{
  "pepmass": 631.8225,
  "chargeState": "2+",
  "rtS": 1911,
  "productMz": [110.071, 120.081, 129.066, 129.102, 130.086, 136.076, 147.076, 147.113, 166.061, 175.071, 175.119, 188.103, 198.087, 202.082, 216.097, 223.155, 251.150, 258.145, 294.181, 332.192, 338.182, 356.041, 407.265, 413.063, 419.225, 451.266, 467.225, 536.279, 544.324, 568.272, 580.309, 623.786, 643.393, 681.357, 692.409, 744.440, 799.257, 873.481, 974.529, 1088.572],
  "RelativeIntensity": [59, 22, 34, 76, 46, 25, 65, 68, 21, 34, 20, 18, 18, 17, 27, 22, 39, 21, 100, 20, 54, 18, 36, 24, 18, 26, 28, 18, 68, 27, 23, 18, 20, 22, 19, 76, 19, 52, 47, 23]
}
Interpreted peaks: 147.11 -> y1 +K, 294.18 -> y2 +F, 407.27 -> y3 +I, 544.32 -> y4 +H, 643.39 -> y5 +V, 744.44 -> y6 +T, 873.48 -> y7 +E, 974.53 -> y8 +T, 1088.57 -> y9 +N, 175.07 -> b2 +SS, 129.10 -> y1-H2O, 130.09 -> y1-NH3, 536.28 -> y9-NH3++, 147.08 -> a2, 188.10 -> internal NT-CO, 198.09 -> internal NT-H2O, 202.08 -> internal SN, 216.10 -> internal NT, 223.16 -> internal HI-CO, 251.15 -> internal HI, 338.18 -> internal TVH, 451.27 -> internal TVHI, 467.23 -> internal ETVH, 110.07 -> imm(H), 120.08 -> imm(F)
First choice: SSNTETVHIFK
Conf.: firm, 99%
Theoretical neutral mass: 1261.6303 Da; Share of listed intensity explained: 76%

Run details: Material from Homo sapiens was analysed. Sample conditions: clinical group: histologically normal; time: adult; material: B cells; extract: basic reversed-phase peptide fractionation; method: basic reversed-phase fractionation, LTQ Orbitrap Elite; fraction: 05. Peptides were fragmented with HCD.